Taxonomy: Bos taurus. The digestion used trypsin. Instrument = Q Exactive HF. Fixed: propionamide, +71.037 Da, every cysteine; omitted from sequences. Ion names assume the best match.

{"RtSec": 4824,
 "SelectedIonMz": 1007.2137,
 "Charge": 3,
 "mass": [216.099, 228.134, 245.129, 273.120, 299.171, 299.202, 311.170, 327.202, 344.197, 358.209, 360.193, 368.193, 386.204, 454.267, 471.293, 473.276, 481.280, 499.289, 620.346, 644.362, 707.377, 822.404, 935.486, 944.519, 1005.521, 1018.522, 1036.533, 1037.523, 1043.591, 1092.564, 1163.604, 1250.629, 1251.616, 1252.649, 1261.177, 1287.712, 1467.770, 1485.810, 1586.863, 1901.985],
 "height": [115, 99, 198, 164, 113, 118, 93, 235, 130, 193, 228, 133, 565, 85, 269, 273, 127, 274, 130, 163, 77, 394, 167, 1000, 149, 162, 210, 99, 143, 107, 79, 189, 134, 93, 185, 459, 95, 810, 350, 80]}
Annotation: [(944.519, "y8"), (1043.591, "y9 +V"), (1287.712, "y11 +PF"), (644.362, "y11^2+"), (1485.810, "y13 +PT"), (1586.863, "y14 +T"), (1261.177, "y22^2+"), (386.204, "b4"), (499.289, "b5 +I"), (311.170, "b3-H2O"), (368.193, "b4-H2O"), (481.280, "b5-H2O"), (358.209, "a4"), (471.293, "a5"), (216.099, "int. SQ"), (245.129, "int. PF"), (273.120, "int. SQG"), (299.171, "int. QGI"), (344.197, "int. PFV"), (360.193, "int. PVY"), (473.276, "int. IPVY"), (620.346, "int. PVYLF"), (707.377, "int. PVYLFS")]
Best hit: ISQGIPVYLFSDITPTPFVPYTVSHLK, 90%
Bond coverage: 7 of 26
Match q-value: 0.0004
Taxon: Bos taurus
Precursor neutral mass: 3018.619 Da
Peptide ends: one end was not made by the enzyme
Order not fixed by the main ion series: I1-G4, P6-I13, P15-T16, P17-F18, P20-K27